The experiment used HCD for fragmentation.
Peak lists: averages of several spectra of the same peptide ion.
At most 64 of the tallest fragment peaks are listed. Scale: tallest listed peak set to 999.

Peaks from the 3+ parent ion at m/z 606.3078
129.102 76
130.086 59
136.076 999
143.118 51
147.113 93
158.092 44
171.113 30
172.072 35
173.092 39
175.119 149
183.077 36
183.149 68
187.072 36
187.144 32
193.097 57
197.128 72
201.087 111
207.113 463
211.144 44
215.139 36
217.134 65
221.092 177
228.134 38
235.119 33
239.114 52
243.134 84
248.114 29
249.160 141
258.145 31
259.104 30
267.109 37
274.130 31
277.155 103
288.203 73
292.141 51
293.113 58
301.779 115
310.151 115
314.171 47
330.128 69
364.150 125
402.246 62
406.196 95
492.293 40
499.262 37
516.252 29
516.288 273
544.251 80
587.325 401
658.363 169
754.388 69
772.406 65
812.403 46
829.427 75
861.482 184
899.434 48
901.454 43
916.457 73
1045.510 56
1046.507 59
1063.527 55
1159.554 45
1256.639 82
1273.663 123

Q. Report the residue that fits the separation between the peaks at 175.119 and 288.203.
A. The two peaks differ by 113.084; this matches leucine or isoleucine (L/I), residue mass 113.084.

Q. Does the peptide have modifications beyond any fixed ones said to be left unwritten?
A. Modifications to report: none.

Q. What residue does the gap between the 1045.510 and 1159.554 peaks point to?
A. The separation is 114.044, consistent with asparagine (N) at residue mass 114.043.

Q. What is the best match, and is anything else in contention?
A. AYATHPIFSGNAANNLR
How sure: 99%
Also possible: none

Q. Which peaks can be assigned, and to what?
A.
* 136.076 = imm Y
* 158.092 = y(1)-NH3
* 172.072 = GN internal
* 173.092 = AT internal
* 175.119 = y(1)
* 183.149 = PI-CO internal
* 207.113 = a(2)
* 211.144 = PI internal
* 228.134 = NL internal
* 235.119 = HP internal
* 239.114 = TH internal
* 259.104 = SGN internal
* 288.203 = y(2)
* 292.141 = ATH-H2O internal
* 310.151 = ATH internal
* 402.246 = y(3)
* 499.262 = y(4)-NH3
* 516.252 = a(5)
* 516.288 = y(4)
* 544.251 = b(5)
* 587.325 = y(5)
* 658.363 = y(6)
* 754.388 = b(7)
* 772.406 = y(7)
* 812.403 = y(8)-NH3
* 829.427 = y(8)
* 899.434 = y(9)-NH3
* 901.454 = b(8)
* 916.457 = y(9)
* 1045.510 = b(10)
* 1046.507 = y(10)-NH3
* 1063.527 = y(10)
* 1159.554 = b(11)
* 1256.639 = y(12)-NH3
* 1273.663 = y(12)

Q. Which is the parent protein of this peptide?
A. Ribose-phosphate pyrophosphokinase (prs, P0A717), residues 246 to 262.

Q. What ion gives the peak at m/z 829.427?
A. m/z 829.427 corresponds to y(8), i.e. the last 8 residues (GNAANNLR), charge 1+.